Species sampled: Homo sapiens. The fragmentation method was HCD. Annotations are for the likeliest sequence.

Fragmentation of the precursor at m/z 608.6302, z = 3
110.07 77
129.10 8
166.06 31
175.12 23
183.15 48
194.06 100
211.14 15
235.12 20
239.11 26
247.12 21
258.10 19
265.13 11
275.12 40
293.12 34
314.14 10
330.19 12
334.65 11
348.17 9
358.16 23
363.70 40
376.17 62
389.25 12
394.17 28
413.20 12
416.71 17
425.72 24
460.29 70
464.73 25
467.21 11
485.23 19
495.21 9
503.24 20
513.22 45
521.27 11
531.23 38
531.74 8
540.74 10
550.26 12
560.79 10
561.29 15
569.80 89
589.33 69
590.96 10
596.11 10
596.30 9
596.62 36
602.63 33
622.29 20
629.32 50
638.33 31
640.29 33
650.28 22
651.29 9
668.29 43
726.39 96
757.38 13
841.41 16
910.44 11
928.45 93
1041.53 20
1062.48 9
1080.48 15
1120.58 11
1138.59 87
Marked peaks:
- 110.07: immonium H
- 175.12: y1
- 183.15: int. PI-CO
- 211.14: int. PI
- 235.12: int. HP
- 239.11: int. TH
- 275.12: b4 2+
- 363.70: y6 2+
- 389.25: y3
- 413.20: int. PISD
- 460.29: y4
- 464.73: y8 2+
- 521.27: y9 2+
- 550.26: int. PISDH
- 560.79: y10-H2O 2+
- 569.80: y10 2+
- 589.33: y5
- 602.63: prec-H2O 3+
- 629.32: y11-H2O 2+
- 638.33: y11 2+
- 726.39: y6
- 757.38: y13 2+
- 841.41: y7
- 910.44: y8-H2O
- 928.45: y8
- 1041.53: y9
- 1080.48: b9-H2O
- 1120.58: y10-H2O
- 1138.59: y10
Top candidate: (+42.01)-HMTHHPISDHEATLR - strong, 90%
PTMs: acetylation on the N-terminus
Calculated mass: 1822.8533 Da
Error: +8.5 ppm
Intensity explained: 57%
Cleavages seen: 11 of 14